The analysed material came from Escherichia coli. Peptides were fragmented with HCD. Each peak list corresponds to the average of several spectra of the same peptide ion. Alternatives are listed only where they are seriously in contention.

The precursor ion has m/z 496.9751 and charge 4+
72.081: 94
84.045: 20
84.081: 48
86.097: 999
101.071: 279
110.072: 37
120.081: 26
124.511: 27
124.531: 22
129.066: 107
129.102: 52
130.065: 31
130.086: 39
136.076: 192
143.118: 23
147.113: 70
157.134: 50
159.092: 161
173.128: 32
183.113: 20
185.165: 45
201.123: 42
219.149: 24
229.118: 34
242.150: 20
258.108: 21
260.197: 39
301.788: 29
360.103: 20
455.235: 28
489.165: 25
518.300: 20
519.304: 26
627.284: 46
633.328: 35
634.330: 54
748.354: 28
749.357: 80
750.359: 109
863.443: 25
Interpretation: LVEHTENDAYWGDGGHGK - possible, 60% / none of these - possible, 40%
Fragment ions: immonium V at 72.08, immonium E-H2O at 84.05, immonium K-NH3 at 84.08, immonium L/I at 86.10, immonium H at 110.07, y1-H2O at 129.10, y1-NH3 at 130.09, immonium Y at 136.08, y1 at 147.11, immonium W at 159.09, a2 at 185.17, internal VE-CO at 201.12, internal VE at 229.12, y5 at 455.24, y7 at 627.28